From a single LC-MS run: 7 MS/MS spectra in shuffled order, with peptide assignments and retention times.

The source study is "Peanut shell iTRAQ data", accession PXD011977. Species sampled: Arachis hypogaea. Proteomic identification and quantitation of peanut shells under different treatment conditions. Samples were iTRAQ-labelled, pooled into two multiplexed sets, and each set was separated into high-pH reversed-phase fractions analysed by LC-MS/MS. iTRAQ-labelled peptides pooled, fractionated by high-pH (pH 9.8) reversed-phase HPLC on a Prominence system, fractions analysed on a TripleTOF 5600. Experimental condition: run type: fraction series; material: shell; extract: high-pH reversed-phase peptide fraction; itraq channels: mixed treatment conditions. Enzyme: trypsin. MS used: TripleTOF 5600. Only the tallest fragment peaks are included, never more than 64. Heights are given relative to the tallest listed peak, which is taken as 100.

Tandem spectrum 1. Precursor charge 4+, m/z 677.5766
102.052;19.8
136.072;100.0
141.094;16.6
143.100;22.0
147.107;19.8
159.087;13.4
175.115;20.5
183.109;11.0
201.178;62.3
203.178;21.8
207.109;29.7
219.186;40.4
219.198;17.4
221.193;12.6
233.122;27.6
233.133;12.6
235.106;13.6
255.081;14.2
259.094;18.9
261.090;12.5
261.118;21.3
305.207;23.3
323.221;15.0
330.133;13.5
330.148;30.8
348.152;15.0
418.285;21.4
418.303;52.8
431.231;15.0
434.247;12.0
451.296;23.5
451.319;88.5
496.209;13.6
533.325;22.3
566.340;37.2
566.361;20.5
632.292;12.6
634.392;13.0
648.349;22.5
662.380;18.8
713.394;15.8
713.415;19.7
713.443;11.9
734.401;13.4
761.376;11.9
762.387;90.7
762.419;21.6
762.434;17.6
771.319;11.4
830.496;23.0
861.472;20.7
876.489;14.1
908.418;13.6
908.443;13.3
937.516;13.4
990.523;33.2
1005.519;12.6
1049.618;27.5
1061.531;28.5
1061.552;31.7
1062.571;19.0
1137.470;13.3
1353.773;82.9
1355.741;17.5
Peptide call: (itraq8)-IN(deam)DNVEAPYSYMEYFDK(itraq8), 0.98
Annotated peaks:
102.052;19.8 <unassigned>
136.072;100.0 <unassigned>
141.094;16.6 <unassigned>
143.100;22.0 <unassigned>
147.107;19.8 <unassigned>
159.087;13.4 <unassigned>
175.115;20.5 <unassigned>
183.109;11.0 <unassigned>
201.178;62.3 <unassigned>
203.178;21.8 <unassigned>
207.109;29.7 <unassigned>
219.186;40.4 <unassigned>
219.198;17.4 <unassigned>
221.193;12.6 <unassigned>
233.122;27.6 <unassigned>
233.133;12.6 <unassigned>
235.106;13.6 <unassigned>
255.081;14.2 <unassigned>
259.094;18.9 <unassigned>
261.090;12.5 <unassigned>
261.118;21.3 <unassigned>
305.207;23.3 <unassigned>
323.221;15.0 <unassigned>
330.133;13.5 <unassigned>
330.148;30.8 <unassigned>
348.152;15.0 <unassigned>
418.285;21.4 <unassigned>
418.303;52.8 <b1>
431.231;15.0 <unassigned>
434.247;12.0 <unassigned>
451.296;23.5 <unassigned>
451.319;88.5 <y1>
496.209;13.6 <unassigned>
533.325;22.3 <b2>
566.340;37.2 <y2>
566.361;20.5 <unassigned>
632.292;12.6 <unassigned>
634.392;13.0 <unassigned>
648.349;22.5 <b3>
662.380;18.8 <unassigned>
713.394;15.8 <unassigned>
713.415;19.7 <y3>
713.443;11.9 <unassigned>
734.401;13.4 <a4>
761.376;11.9 <unassigned>
762.387;90.7 <b4>
762.419;21.6 <unassigned>
762.434;17.6 <unassigned>
771.319;11.4 <unassigned>
830.496;23.0 <unassigned>
861.472;20.7 <b5>
876.489;14.1 <y4>
908.418;13.6 <unassigned>
908.443;13.3 <unassigned>
937.516;13.4 <unassigned>
990.523;33.2 <b6>
1005.519;12.6 <y5>
1049.618;27.5 <unassigned>
1061.531;28.5 <unassigned>
1061.552;31.7 <b7>
1062.571;19.0 <unassigned>
1137.470;13.3 <unassigned>
1353.773;82.9 <unassigned>
1355.741;17.5 <unassigned>
RT: 46.5 min

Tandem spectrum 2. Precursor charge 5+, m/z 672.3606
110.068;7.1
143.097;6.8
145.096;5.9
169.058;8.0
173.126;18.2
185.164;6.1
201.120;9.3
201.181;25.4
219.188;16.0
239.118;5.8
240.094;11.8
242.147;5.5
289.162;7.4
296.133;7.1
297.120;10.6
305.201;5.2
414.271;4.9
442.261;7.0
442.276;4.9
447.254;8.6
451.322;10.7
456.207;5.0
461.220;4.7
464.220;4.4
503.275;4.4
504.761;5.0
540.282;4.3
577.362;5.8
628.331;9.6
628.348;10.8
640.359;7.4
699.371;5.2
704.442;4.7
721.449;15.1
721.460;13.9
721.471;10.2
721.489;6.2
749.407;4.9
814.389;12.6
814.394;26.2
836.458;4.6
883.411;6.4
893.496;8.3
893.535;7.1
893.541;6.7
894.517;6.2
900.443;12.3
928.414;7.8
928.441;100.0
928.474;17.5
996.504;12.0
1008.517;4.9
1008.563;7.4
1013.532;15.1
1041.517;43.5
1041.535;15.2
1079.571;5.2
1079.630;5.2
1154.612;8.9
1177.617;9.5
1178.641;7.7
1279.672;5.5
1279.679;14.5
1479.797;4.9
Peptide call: (itraq8)-HADADNILVIQQGQATVTVAN(deam)GN(deam)NRK(itraq8), 0.98
Annotated peaks:
110.068;7.1 <unassigned>
143.097;6.8 <unassigned>
145.096;5.9 <unassigned>
169.058;8.0 <unassigned>
173.126;18.2 <unassigned>
185.164;6.1 <unassigned>
201.120;9.3 <unassigned>
201.181;25.4 <unassigned>
219.188;16.0 <unassigned>
239.118;5.8 <unassigned>
240.094;11.8 <unassigned>
242.147;5.5 <unassigned>
289.162;7.4 <unassigned>
296.133;7.1 <unassigned>
297.120;10.6 <unassigned>
305.201;5.2 <unassigned>
414.271;4.9 <a1>
442.261;7.0 <unassigned>
442.276;4.9 <b1>
447.254;8.6 <y5(2+)>
451.322;10.7 <y1>
456.207;5.0 <b6-NH3(2+)>
461.220;4.7 <unassigned>
464.220;4.4 <unassigned>
503.275;4.4 <unassigned>
504.761;5.0 <unassigned>
540.282;4.3 <y7(2+)>
577.362;5.8 <unassigned>
628.331;9.6 <b3>
628.348;10.8 <unassigned>
640.359;7.4 <y9(2+)>
699.371;5.2 <b4>
704.442;4.7 <y3-NH3>
721.449;15.1 <unassigned>
721.460;13.9 <y3>
721.471;10.2 <unassigned>
721.489;6.2 <unassigned>
749.407;4.9 <unassigned>
814.389;12.6 <unassigned>
814.394;26.2 <b5>
836.458;4.6 <unassigned>
883.411;6.4 <unassigned>
893.496;8.3 <y5>
893.535;7.1 <unassigned>
893.541;6.7 <unassigned>
894.517;6.2 <unassigned>
900.443;12.3 <a6>
928.414;7.8 <unassigned>
928.441;100.0 <b6>
928.474;17.5 <unassigned>
996.504;12.0 <unassigned>
1008.517;4.9 <unassigned>
1008.563;7.4 <unassigned>
1013.532;15.1 <a7>
1041.517;43.5 <unassigned>
1041.535;15.2 <b7>
1079.571;5.2 <y7>
1079.630;5.2 <unassigned>
1154.612;8.9 <b8>
1177.617;9.5 <unassigned>
1178.641;7.7 <y8>
1279.672;5.5 <unassigned>
1279.679;14.5 <y9>
1479.797;4.9 <y11>
RT: 19.5 min

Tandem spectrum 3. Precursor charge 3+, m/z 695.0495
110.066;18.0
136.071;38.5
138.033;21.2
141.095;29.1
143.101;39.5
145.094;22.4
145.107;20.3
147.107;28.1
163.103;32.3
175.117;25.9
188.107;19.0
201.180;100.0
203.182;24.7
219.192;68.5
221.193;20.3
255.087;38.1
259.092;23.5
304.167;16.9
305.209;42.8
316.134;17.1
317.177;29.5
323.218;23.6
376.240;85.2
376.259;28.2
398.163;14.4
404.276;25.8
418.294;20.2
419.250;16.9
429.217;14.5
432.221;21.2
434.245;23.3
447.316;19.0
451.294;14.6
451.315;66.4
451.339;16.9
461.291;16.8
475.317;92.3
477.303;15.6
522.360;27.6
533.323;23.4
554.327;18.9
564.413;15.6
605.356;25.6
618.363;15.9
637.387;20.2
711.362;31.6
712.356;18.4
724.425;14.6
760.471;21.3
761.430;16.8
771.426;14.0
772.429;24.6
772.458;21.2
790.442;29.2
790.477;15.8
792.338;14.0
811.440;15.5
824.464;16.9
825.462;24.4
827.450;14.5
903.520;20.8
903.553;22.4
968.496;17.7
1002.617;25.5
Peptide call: (itraq8)-AVPMSLVLEDSN(deam)AK(itraq8), 0.98
Annotated peaks:
110.066;18.0 <unassigned>
136.071;38.5 <unassigned>
138.033;21.2 <unassigned>
141.095;29.1 <unassigned>
143.101;39.5 <unassigned>
145.094;22.4 <unassigned>
145.107;20.3 <unassigned>
147.107;28.1 <unassigned>
163.103;32.3 <unassigned>
175.117;25.9 <unassigned>
188.107;19.0 <unassigned>
201.180;100.0 <unassigned>
203.182;24.7 <unassigned>
219.192;68.5 <unassigned>
221.193;20.3 <unassigned>
255.087;38.1 <unassigned>
259.092;23.5 <unassigned>
304.167;16.9 <unassigned>
305.209;42.8 <unassigned>
316.134;17.1 <unassigned>
317.177;29.5 <unassigned>
323.218;23.6 <unassigned>
376.240;85.2 <unassigned>
376.259;28.2 <unassigned>
398.163;14.4 <unassigned>
404.276;25.8 <unassigned>
418.294;20.2 <unassigned>
419.250;16.9 <unassigned>
429.217;14.5 <unassigned>
432.221;21.2 <unassigned>
434.245;23.3 <unassigned>
447.316;19.0 <a2>
451.294;14.6 <unassigned>
451.315;66.4 <y1>
451.339;16.9 <unassigned>
461.291;16.8 <unassigned>
475.317;92.3 <b2>
477.303;15.6 <unassigned>
522.360;27.6 <y2>
533.323;23.4 <unassigned>
554.327;18.9 <unassigned>
564.413;15.6 <unassigned>
605.356;25.6 <unassigned>
618.363;15.9 <unassigned>
637.387;20.2 <y3>
711.362;31.6 <unassigned>
712.356;18.4 <unassigned>
724.425;14.6 <y4>
760.471;21.3 <unassigned>
761.430;16.8 <unassigned>
771.426;14.0 <unassigned>
772.429;24.6 <b5-H2O>
772.458;21.2 <unassigned>
790.442;29.2 <b5>
790.477;15.8 <unassigned>
792.338;14.0 <unassigned>
811.440;15.5 <unassigned>
824.464;16.9 <unassigned>
825.462;24.4 <unassigned>
827.450;14.5 <unassigned>
903.520;20.8 <b6>
903.553;22.4 <unassigned>
968.496;17.7 <y6>
1002.617;25.5 <unassigned>
RT: 32.5 min

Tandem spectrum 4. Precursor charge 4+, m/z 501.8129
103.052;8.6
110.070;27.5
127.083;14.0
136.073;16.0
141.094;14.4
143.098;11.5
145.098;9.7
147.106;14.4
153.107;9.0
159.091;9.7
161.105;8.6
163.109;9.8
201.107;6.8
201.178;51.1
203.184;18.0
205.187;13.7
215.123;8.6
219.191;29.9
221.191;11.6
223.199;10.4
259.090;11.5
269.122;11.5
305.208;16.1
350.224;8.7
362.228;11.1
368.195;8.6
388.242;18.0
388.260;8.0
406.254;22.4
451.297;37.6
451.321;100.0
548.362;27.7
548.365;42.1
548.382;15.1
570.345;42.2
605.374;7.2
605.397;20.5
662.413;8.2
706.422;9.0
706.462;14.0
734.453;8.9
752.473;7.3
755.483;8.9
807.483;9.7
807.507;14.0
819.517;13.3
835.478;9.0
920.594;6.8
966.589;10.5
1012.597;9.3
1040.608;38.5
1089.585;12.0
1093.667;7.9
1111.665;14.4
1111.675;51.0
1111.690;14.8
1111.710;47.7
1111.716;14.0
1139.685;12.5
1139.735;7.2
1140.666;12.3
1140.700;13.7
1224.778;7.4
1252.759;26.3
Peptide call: (itraq8)-TPLRPGGGVIFGPK(itraq8), 0.99
Annotated peaks:
103.052;8.6 <unassigned>
110.070;27.5 <unassigned>
127.083;14.0 <unassigned>
136.073;16.0 <unassigned>
141.094;14.4 <unassigned>
143.098;11.5 <unassigned>
145.098;9.7 <unassigned>
147.106;14.4 <unassigned>
153.107;9.0 <unassigned>
159.091;9.7 <unassigned>
161.105;8.6 <unassigned>
163.109;9.8 <unassigned>
201.107;6.8 <unassigned>
201.178;51.1 <unassigned>
203.184;18.0 <unassigned>
205.187;13.7 <unassigned>
215.123;8.6 <unassigned>
219.191;29.9 <unassigned>
221.191;11.6 <unassigned>
223.199;10.4 <unassigned>
259.090;11.5 <unassigned>
269.122;11.5 <internal PGGG>
305.208;16.1 <unassigned>
350.224;8.7 <unassigned>
362.228;11.1 <unassigned>
368.195;8.6 <internal PGGGV>
388.242;18.0 <unassigned>
388.260;8.0 <unassigned>
406.254;22.4 <b1>
451.297;37.6 <unassigned>
451.321;100.0 <y1>
548.362;27.7 <unassigned>
548.365;42.1 <y2>
548.382;15.1 <unassigned>
570.345;42.2 <b9(2+)>
605.374;7.2 <unassigned>
605.397;20.5 <y3>
662.413;8.2 <unassigned>
706.422;9.0 <unassigned>
706.462;14.0 <unassigned>
734.453;8.9 <y4-H2O>
752.473;7.3 <y4>
755.483;8.9 <b4-NH3>
807.483;9.7 <unassigned>
807.507;14.0 <unassigned>
819.517;13.3 <unassigned>
835.478;9.0 <unassigned>
920.594;6.8 <unassigned>
966.589;10.5 <unassigned>
1012.597;9.3 <unassigned>
1040.608;38.5 <b8>
1089.585;12.0 <unassigned>
1093.667;7.9 <unassigned>
1111.665;14.4 <unassigned>
1111.675;51.0 <unassigned>
1111.690;14.8 <a9>
1111.710;47.7 <unassigned>
1111.716;14.0 <unassigned>
1139.685;12.5 <b9>
1139.735;7.2 <unassigned>
1140.666;12.3 <unassigned>
1140.700;13.7 <unassigned>
1224.778;7.4 <a10>
1252.759;26.3 <b10>
RT: 20.4 min

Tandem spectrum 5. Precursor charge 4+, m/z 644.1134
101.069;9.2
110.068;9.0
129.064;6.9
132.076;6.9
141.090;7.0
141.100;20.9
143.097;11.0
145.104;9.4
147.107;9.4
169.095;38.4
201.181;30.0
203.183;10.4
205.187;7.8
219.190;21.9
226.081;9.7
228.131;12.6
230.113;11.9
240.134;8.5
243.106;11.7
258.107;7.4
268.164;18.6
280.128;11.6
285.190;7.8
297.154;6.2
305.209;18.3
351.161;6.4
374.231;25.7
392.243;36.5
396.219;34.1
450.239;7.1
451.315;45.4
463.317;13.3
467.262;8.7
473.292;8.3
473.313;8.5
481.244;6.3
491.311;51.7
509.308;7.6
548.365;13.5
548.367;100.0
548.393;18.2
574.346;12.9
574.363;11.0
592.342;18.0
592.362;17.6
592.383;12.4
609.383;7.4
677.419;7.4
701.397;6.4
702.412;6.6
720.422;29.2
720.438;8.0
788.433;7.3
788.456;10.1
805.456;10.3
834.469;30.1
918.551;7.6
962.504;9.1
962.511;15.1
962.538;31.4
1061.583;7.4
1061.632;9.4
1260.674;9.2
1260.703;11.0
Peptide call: (itraq8)-SVTQNQVQAPAVQIQEPK(itraq8), 0.99
Annotated peaks:
101.069;9.2 <immonium Q>
110.068;9.0 <unassigned>
129.064;6.9 <unassigned>
132.076;6.9 <unassigned>
141.090;7.0 <unassigned>
141.100;20.9 <unassigned>
143.097;11.0 <unassigned>
145.104;9.4 <unassigned>
147.107;9.4 <unassigned>
169.095;38.4 <unassigned>
201.181;30.0 <unassigned>
203.183;10.4 <unassigned>
205.187;7.8 <unassigned>
219.190;21.9 <unassigned>
226.081;9.7 <unassigned>
228.131;12.6 <unassigned>
230.113;11.9 <unassigned>
240.134;8.5 <internal APA>
243.106;11.7 <unassigned>
258.107;7.4 <unassigned>
268.164;18.6 <internal PAV>
280.128;11.6 <unassigned>
285.190;7.8 <unassigned>
297.154;6.2 <internal QAP>
305.209;18.3 <intact tag>
351.161;6.4 <unassigned>
374.231;25.7 <unassigned>
392.243;36.5 <b1>
396.219;34.1 <internal VQAP>
450.239;7.1 <unassigned>
451.315;45.4 <y1>
463.317;13.3 <a2>
467.262;8.7 <unassigned>
473.292;8.3 <b2-H2O>
473.313;8.5 <unassigned>
481.244;6.3 <unassigned>
491.311;51.7 <b2>
509.308;7.6 <internal PAVQI>
548.365;13.5 <unassigned>
548.367;100.0 <y2>
548.393;18.2 <unassigned>
574.346;12.9 <b3-H2O>
574.363;11.0 <unassigned>
592.342;18.0 <unassigned>
592.362;17.6 <b3>
592.383;12.4 <unassigned>
609.383;7.4 <unassigned>
677.419;7.4 <y3>
701.397;6.4 <unassigned>
702.412;6.6 <b4-H2O>
720.422;29.2 <b4>
720.438;8.0 <unassigned>
788.433;7.3 <unassigned>
788.456;10.1 <y4-NH3>
805.456;10.3 <y4>
834.469;30.1 <b5>
918.551;7.6 <y5>
962.504;9.1 <unassigned>
962.511;15.1 <b6>
962.538;31.4 <unassigned>
1061.583;7.4 <b7>
1061.632;9.4 <unassigned>
1260.674;9.2 <b9>
1260.703;11.0 <unassigned>
RT: 16.7 min

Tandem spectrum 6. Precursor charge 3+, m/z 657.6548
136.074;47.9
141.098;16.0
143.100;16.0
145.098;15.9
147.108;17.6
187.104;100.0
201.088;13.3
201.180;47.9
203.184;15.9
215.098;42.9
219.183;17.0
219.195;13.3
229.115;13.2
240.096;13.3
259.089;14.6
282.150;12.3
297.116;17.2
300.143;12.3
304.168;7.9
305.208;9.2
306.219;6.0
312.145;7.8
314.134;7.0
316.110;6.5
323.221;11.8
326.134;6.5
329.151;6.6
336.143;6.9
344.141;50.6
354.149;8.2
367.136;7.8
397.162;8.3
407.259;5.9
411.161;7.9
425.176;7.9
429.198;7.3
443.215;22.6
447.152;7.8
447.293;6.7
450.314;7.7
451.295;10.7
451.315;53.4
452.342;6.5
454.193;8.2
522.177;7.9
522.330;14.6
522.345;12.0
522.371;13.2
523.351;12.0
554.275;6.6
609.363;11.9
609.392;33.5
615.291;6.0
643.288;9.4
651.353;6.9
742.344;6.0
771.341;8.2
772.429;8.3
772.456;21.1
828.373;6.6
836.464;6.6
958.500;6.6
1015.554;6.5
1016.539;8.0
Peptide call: DVEVAEQGQGGEYSAK(itraq8), 0.99
Annotated peaks:
136.074;47.9 <immonium Y>
141.098;16.0 <unassigned>
143.100;16.0 <unassigned>
145.098;15.9 <unassigned>
147.108;17.6 <unassigned>
187.104;100.0 <a2>
201.088;13.3 <internal AE>
201.180;47.9 <unassigned>
203.184;15.9 <unassigned>
215.098;42.9 <b2>
219.183;17.0 <unassigned>
219.195;13.3 <unassigned>
229.115;13.2 <unassigned>
240.096;13.3 <unassigned>
259.089;14.6 <unassigned>
282.150;12.3 <unassigned>
297.116;17.2 <unassigned>
300.143;12.3 <unassigned>
304.168;7.9 <unassigned>
305.208;9.2 <intact tag>
306.219;6.0 <unassigned>
312.145;7.8 <unassigned>
314.134;7.0 <unassigned>
316.110;6.5 <unassigned>
323.221;11.8 <unassigned>
326.134;6.5 <b3-H2O>
329.151;6.6 <unassigned>
336.143;6.9 <unassigned>
344.141;50.6 <b3>
354.149;8.2 <unassigned>
367.136;7.8 <unassigned>
397.162;8.3 <unassigned>
407.259;5.9 <unassigned>
411.161;7.9 <unassigned>
425.176;7.9 <unassigned>
429.198;7.3 <internal EVAE>
443.215;22.6 <b4>
447.152;7.8 <unassigned>
447.293;6.7 <unassigned>
450.314;7.7 <unassigned>
451.295;10.7 <unassigned>
451.315;53.4 <y1>
452.342;6.5 <unassigned>
454.193;8.2 <unassigned>
522.177;7.9 <unassigned>
522.330;14.6 <unassigned>
522.345;12.0 <y2>
522.371;13.2 <unassigned>
523.351;12.0 <unassigned>
554.275;6.6 <unassigned>
609.363;11.9 <unassigned>
609.392;33.5 <y3>
615.291;6.0 <a6>
643.288;9.4 <b6>
651.353;6.9 <unassigned>
742.344;6.0 <unassigned>
771.341;8.2 <b7>
772.429;8.3 <unassigned>
772.456;21.1 <y4>
828.373;6.6 <b8>
836.464;6.6 <unassigned>
958.500;6.6 <y6>
1015.554;6.5 <y7>
1016.539;8.0 <unassigned>
RT: 7.9 min

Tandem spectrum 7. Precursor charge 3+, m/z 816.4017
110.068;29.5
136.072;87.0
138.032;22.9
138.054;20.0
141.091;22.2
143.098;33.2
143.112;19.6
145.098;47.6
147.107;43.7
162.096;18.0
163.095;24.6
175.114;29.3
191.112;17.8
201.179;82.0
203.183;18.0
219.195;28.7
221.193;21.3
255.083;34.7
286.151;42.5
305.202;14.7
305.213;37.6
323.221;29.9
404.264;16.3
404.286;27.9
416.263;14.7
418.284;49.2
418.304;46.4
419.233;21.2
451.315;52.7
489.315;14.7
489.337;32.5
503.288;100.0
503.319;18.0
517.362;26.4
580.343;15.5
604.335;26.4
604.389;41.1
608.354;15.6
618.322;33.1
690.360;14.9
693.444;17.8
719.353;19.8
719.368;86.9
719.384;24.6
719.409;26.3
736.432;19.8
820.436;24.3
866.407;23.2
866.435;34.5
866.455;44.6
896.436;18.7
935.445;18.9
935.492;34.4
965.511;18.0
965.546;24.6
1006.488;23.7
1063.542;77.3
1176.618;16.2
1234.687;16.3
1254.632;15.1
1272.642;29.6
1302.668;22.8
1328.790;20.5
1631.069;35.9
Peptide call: (itraq8)-IAN(deam)DTNAGLGSYVFTN(deam)SIQR, 0.95
Annotated peaks:
110.068;29.5 <unassigned>
136.072;87.0 <unassigned>
138.032;22.9 <unassigned>
138.054;20.0 <unassigned>
141.091;22.2 <unassigned>
143.098;33.2 <unassigned>
143.112;19.6 <unassigned>
145.098;47.6 <unassigned>
147.107;43.7 <unassigned>
162.096;18.0 <unassigned>
163.095;24.6 <unassigned>
175.114;29.3 <unassigned>
191.112;17.8 <unassigned>
201.179;82.0 <unassigned>
203.183;18.0 <unassigned>
219.195;28.7 <unassigned>
221.193;21.3 <unassigned>
255.083;34.7 <unassigned>
286.151;42.5 <y2-NH3>
305.202;14.7 <unassigned>
305.213;37.6 <intact tag>
323.221;29.9 <unassigned>
404.264;16.3 <unassigned>
404.286;27.9 <unassigned>
416.263;14.7 <y3>
418.284;49.2 <unassigned>
418.304;46.4 <b1>
419.233;21.2 <unassigned>
451.315;52.7 <unassigned>
489.315;14.7 <unassigned>
489.337;32.5 <b2>
503.288;100.0 <y4>
503.319;18.0 <unassigned>
517.362;26.4 <unassigned>
580.343;15.5 <unassigned>
604.335;26.4 <unassigned>
604.389;41.1 <unassigned>
608.354;15.6 <unassigned>
618.322;33.1 <y5>
690.360;14.9 <unassigned>
693.444;17.8 <unassigned>
719.353;19.8 <unassigned>
719.368;86.9 <y6>
719.384;24.6 <b4>
719.409;26.3 <unassigned>
736.432;19.8 <unassigned>
820.436;24.3 <b5>
866.407;23.2 <unassigned>
866.435;34.5 <y7>
866.455;44.6 <unassigned>
896.436;18.7 <unassigned>
935.445;18.9 <unassigned>
935.492;34.4 <unassigned>
965.511;18.0 <y8>
965.546;24.6 <unassigned>
1006.488;23.7 <y19-H2O(2+)>
1063.542;77.3 <unassigned>
1176.618;16.2 <unassigned>
1234.687;16.3 <unassigned>
1254.632;15.1 <y11-H2O>
1272.642;29.6 <y11>
1302.668;22.8 <b11-NH3>
1328.790;20.5 <unassigned>
1631.069;35.9 <unassigned>
RT: 35.5 min